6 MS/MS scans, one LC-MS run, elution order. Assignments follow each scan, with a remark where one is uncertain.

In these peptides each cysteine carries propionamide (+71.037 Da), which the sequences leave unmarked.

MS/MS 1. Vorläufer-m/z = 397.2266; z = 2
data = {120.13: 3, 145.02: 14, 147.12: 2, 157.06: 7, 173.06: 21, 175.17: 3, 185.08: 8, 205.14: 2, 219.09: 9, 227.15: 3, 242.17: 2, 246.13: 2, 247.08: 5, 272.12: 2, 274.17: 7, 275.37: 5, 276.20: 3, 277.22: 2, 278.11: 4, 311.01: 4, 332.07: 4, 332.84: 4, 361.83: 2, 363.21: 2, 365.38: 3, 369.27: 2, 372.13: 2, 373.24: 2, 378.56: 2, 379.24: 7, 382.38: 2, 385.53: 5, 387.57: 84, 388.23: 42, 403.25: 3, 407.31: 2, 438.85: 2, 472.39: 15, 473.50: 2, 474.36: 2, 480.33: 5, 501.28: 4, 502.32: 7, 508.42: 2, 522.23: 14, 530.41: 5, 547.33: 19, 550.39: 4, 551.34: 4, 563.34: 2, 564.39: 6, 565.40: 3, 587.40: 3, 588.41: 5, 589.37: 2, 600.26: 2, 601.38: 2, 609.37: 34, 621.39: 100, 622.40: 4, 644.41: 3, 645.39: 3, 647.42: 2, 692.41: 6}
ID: TAVDFIK
Confidence in the match: 70%
Matched peaks: 147.12 [y1], 407.31 [y3], 522.23 [y4], 621.39 [y5], 692.41 [y6], 173.06 [b2], 272.12 [b3], 647.42 [b6], 145.02 [a2], 388.23 [prec-H2O(2+)], 120.13 [imm F], 622.40 [y5 isotope]

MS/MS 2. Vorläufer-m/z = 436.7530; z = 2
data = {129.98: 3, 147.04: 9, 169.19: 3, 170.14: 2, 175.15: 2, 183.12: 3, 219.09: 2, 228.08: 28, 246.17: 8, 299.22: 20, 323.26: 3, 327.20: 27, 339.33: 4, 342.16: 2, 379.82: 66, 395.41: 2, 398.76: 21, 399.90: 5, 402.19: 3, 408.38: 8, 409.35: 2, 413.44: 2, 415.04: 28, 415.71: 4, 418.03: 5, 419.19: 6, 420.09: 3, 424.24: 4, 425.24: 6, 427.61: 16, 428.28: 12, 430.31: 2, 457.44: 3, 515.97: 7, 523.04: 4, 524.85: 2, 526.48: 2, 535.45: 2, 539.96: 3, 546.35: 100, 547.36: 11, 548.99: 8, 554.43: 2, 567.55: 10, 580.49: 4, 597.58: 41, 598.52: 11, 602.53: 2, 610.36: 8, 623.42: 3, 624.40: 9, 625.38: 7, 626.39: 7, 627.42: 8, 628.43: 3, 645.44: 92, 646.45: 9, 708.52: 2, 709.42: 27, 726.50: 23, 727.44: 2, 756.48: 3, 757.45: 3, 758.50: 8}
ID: GGLVNWVK
Confidence in the match: 90%
Matched peaks: 147.04 [y1], 246.17 [y2], 546.35 [y4], 645.44 [y5], 758.50 [y6], 379.82 [y6(2+)], 228.08 [b3], 327.20 [b4], 627.42 [b6], 726.50 [b7], 424.24 [b5-NH3], 610.36 [b6-NH3], 708.52 [b7-H2O], 709.42 [b7-NH3], 299.22 [a4], 427.61 [prec-H2O(2+)], 547.36 [y4 isotope], 646.45 [y5 isotope], 727.44 [b7 isotope]

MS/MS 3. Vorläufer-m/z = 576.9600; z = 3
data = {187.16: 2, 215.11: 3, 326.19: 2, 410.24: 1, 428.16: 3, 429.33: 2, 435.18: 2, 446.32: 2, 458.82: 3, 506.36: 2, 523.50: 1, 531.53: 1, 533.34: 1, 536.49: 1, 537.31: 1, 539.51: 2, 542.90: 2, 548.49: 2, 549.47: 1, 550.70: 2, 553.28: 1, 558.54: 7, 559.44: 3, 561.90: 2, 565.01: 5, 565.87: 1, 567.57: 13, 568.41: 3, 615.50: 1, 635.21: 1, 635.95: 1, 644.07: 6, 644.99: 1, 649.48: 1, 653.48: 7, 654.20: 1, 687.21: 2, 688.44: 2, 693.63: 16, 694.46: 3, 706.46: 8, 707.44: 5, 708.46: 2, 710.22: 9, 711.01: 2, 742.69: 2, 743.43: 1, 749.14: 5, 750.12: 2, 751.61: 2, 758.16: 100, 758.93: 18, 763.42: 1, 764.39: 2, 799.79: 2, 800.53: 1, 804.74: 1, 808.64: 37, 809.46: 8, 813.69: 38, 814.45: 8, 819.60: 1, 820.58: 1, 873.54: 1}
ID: LTEVQIEDKDFTYK
Confidence in the match: 90%
Matched peaks: 558.54 [y4], 458.82 [y7(2+)], 644.07 [y10(2+)], 693.63 [y11(2+)], 758.16 [y12(2+)], 808.64 [y13(2+)], 813.69 [b7], 710.22 [b12(2+)], 749.14 [y12-H2O(2+)], 559.44 [y4 isotope]

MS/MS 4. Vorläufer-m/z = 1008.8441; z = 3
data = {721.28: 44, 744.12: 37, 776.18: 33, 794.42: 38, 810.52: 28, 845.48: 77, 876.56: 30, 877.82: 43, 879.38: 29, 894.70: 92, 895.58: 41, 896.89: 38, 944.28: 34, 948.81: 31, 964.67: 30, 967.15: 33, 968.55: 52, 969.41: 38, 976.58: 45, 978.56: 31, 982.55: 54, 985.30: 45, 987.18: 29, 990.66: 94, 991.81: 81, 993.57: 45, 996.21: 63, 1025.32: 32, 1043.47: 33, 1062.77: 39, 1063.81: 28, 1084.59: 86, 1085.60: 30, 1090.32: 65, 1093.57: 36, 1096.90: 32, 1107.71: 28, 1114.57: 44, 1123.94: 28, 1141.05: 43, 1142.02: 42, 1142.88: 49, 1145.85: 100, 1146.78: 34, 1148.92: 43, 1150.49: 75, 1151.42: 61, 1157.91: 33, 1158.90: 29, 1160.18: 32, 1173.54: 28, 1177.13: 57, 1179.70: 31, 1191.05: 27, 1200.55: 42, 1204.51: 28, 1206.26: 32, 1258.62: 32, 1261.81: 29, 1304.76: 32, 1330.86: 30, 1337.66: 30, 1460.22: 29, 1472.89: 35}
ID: no peptide assigned

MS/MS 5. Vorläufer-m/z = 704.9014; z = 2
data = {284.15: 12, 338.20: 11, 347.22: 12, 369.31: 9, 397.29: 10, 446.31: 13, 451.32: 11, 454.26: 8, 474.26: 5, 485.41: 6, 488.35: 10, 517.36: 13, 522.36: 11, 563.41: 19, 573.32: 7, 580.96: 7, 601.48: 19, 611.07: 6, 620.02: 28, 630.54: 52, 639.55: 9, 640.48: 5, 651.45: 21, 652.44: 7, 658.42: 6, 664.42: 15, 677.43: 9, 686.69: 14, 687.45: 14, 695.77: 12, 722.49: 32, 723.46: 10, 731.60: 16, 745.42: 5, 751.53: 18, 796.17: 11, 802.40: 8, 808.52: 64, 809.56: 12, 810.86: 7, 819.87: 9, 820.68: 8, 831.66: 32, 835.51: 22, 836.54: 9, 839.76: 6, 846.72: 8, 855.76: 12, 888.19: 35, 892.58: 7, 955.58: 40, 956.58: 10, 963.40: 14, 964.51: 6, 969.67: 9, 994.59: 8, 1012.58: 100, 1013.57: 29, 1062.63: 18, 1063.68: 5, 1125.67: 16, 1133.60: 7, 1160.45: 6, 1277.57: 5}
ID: no confident match

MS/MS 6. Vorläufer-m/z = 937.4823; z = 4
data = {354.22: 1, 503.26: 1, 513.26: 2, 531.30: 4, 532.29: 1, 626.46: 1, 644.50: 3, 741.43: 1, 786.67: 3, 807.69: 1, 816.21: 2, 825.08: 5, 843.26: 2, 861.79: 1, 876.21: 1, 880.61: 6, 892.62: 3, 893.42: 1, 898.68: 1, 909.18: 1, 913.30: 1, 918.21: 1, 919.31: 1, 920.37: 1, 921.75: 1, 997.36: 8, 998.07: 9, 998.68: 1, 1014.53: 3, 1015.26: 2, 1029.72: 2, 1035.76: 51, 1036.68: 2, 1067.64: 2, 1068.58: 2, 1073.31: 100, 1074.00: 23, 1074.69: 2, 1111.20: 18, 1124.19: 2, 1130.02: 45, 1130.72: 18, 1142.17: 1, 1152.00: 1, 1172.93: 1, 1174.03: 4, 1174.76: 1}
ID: GGDMGIINPAEQFDKFNEVIATLDAGAVSPIFKGPK
Confidence in the match: 90%
Matched peaks: 786.67 [y7], 843.26 [y17(2+)], 1014.53 [y20(2+)], 997.36 [y28(3+)], 1073.31 [y30(3+)], 1130.02 [y32(3+)], 531.30 [b6], 644.50 [b7], 532.29 [b6 isotope]

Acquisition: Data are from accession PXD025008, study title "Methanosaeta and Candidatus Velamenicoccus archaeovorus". Sample details: run type: fraction series; organism: Methanosaeta and Candidatus Velamenicoccus archaeovorus (enrichment culture); material: cells; medium: methanogenic medium with limonene as carbon source; extract: 10 000 S pellet (10kS cells); fraction: gel slice 10. Proteolytic enzyme: trypsin. Peptides were fragmented with CID and the spectra were recorded on LTQ Orbitrap Velos. Fragment masses are of low resolution, good to about 0.5 m/z.